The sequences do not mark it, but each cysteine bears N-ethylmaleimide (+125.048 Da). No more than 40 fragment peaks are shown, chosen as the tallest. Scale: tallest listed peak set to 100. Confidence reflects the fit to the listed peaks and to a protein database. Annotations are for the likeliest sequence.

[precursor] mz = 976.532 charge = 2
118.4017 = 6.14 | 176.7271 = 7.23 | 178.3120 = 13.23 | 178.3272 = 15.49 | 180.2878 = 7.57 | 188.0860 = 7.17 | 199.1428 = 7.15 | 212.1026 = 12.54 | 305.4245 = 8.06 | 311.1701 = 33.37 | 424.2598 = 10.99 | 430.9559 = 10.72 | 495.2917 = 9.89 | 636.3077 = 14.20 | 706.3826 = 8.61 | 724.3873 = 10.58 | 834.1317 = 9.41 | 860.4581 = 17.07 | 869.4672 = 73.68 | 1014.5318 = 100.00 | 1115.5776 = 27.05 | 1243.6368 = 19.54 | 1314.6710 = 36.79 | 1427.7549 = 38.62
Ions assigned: 212.1026 = int PN, 311.1701 = int PNV, 495.2917 = int PNVLA, 636.3077 = y6, 860.4581 = y17-18^2, 869.4672 = y17^2, 1014.5318 = y10, 1115.5776 = y11, 1243.6368 = y12, 1314.6710 = y13, 1427.7549 = y14
Top candidate: TIPNVLAQTPAPLPSGGYR 0.90
Mods: none | Molecular formula: C88H142N24O26 | Explained intensity: 76% | Observed mass: 1951.049 Da

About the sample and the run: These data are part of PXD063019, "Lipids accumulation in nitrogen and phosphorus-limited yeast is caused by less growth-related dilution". Species listed for the study: Yarrowia lipolytica and Rhodotorula toruloides. Digestion protease: trypsin. Fragmentation | HCD.